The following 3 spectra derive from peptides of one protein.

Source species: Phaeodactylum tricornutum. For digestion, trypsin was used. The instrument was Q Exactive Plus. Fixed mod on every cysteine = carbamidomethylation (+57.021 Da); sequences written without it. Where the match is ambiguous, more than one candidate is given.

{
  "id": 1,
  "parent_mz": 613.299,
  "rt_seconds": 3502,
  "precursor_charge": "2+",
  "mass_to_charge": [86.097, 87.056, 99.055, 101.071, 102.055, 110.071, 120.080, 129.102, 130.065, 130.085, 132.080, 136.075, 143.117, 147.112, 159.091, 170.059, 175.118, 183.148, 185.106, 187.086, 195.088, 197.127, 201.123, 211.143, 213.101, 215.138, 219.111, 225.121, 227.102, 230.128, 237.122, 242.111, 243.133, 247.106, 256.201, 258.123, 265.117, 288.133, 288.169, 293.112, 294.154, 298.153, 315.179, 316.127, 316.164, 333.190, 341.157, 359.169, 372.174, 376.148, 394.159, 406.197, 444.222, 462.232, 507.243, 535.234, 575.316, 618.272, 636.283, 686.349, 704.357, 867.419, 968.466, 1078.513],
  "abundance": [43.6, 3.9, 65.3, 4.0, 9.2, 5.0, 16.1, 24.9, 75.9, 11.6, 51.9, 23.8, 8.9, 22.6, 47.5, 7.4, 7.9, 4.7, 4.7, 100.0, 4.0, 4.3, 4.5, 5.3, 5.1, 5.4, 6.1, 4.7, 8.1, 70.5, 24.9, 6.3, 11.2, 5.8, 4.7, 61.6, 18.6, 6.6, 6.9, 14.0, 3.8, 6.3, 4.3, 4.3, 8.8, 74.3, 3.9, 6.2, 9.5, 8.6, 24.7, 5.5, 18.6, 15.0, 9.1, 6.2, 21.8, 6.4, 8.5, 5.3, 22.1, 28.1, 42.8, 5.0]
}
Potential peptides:
- AWTYELEWK, near certain
Annotated peaks:
mz,ion
147.112,y1
333.190,y2
462.232,y3
575.316,y4
704.357,y5
867.419,y6
968.466,y7
258.123,b2
359.169,b3
129.102,y1-H2O
130.085,y1-NH3
315.179,y2-H2O
316.164,y2-NH3
444.222,y3-H2O
686.349,y5-H2O
341.157,b3-H2O
230.128,a2
215.138,int EL-CO
225.121,int EL-H2O
237.122,int TY-CO
243.133,int EL
247.106,int TY-H2O
265.117,int TY
288.133,int WT
293.112,int YE
316.127,int EW
372.174,int ELE
376.148,int TYE-H2O
394.159,int TYE
406.197,int YEL
507.243,int TYEL
535.234,int YELE
86.097,immonium L/I
102.055,immonium E
136.075,immonium Y
159.091,immonium W

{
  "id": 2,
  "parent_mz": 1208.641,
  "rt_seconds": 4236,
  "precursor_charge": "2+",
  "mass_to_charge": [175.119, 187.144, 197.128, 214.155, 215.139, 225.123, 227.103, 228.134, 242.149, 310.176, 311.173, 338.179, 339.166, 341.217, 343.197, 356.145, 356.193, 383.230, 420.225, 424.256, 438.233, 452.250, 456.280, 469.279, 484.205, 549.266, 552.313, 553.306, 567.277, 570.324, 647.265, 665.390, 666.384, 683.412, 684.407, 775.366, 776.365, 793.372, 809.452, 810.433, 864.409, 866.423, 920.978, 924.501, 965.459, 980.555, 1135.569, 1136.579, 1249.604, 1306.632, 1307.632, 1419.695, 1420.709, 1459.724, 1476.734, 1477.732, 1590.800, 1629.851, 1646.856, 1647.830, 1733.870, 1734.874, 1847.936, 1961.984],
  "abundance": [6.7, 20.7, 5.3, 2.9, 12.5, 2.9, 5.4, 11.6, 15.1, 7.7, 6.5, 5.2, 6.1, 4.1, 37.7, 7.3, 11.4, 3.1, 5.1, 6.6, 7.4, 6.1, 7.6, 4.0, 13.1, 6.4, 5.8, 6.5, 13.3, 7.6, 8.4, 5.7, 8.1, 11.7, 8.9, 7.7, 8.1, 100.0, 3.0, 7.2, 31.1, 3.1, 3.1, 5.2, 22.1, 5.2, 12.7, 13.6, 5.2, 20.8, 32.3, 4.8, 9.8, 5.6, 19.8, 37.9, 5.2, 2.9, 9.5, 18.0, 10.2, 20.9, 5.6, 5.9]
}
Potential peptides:
- TIQLNLSGLGIGNGLTAPEEQYK, near certain
Annotated peaks:
mz,ion
310.176,y2
438.233,y3
567.277,y4
793.372,y6
864.409,y7
965.459,y8
1135.569,y10
1249.604,y11
1306.632,y12
1476.734,y14
1733.870,y17
215.139,b2
343.197,b3
456.280,b4
570.324,b5
683.412,b6
420.225,y3-H2O
549.266,y4-H2O
775.366,y6-H2O
197.128,b2-H2O
552.313,b5-H2O
666.384,b6-NH3
809.452,b8-H2O
810.433,b8-NH3
187.144,a2
214.155,int IQ-CO
227.103,int PE
228.134,int LN
242.149,int IQ
341.217,int LNL
356.145,int PEE
356.193,int QLN
383.230,int LTAP
469.279,int IQLN
484.205,int PEEQ
647.265,int PEEQY
1136.579,y10 iso1
1307.632,y12 iso1
1734.874,y17 iso1

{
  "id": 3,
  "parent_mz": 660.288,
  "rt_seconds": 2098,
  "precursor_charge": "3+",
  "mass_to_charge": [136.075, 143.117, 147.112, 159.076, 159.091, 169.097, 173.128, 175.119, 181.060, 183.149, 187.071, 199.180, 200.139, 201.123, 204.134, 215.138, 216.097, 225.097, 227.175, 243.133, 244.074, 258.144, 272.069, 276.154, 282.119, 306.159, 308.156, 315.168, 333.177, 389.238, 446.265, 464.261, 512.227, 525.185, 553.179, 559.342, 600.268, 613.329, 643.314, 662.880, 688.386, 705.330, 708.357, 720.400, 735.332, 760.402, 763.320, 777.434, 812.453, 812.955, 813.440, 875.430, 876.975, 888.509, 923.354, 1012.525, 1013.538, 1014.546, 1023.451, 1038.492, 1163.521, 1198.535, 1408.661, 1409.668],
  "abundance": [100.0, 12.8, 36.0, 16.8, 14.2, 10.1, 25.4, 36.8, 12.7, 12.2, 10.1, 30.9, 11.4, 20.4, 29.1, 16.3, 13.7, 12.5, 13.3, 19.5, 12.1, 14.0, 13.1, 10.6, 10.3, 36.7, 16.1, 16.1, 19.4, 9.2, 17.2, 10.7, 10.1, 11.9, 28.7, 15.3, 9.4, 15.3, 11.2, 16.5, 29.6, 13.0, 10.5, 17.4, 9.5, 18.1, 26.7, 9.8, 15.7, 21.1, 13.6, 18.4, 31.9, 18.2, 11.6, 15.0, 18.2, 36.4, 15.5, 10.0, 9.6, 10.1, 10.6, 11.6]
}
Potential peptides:
- ECGSHPLCYDFSHIEK, near certain
Annotated peaks:
mz,ion
147.112,y1
276.154,y2
389.238,y3
613.329,y5
760.402,y6
875.430,y7
1038.492,y8
1198.535,y9
1408.661,y11
258.144,y2-H2O
272.069,b2-H2O
553.179,b5-H2O
763.320,b7-H2O
923.354,b8-H2O
282.119,int GSH
136.075,immonium Y
1409.668,y11 iso1

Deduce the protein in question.
Carboxypeptidase (PTTT1_LOCUS52759, A0A8J9SG90).

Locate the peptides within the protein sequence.
TIQLNLSGLGIGNGLTAPEEQYK (166-188), ECGSHPLCYDFSHIEK (266-281), AWTYELEWK (353-361).

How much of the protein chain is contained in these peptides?
Coverage: 48 of 419 residues, 11%.